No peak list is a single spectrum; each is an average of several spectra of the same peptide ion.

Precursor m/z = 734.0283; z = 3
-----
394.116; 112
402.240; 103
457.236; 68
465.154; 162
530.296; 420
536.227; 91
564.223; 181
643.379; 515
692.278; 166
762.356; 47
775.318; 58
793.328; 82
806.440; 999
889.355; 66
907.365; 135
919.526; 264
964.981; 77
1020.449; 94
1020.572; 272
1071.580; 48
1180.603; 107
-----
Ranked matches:
1) YDDAVQTNLC(+57.02)TIYLQQVR (confident)
Modified residues: carbamidomethylation on C10
Theoretical neutral mass: 2199.0630 Da
Bond coverage: 13 of 17
Order not shown by the fragments: Y1-D3, Q16-R18
Identified fragments: y3+ = 402.240, y4+ = 530.296, y5+ = 643.379, y6+ = 806.440, y7+ = 919.526, y8+ = 1020.572, y9+ = 1180.603, b3+ = 394.116, b4+ = 465.154, b5+ = 564.223, b6+ = 692.278, b7+ = 793.328, b8+ = 907.365, b9+ = 1020.449, b7-H2O+ = 775.318, b8-H2O+ = 889.355, a5+ = 536.227, QTNL internal = 457.236

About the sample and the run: Species of origin: Zea mays. For these spectra the fragmentation method was CID.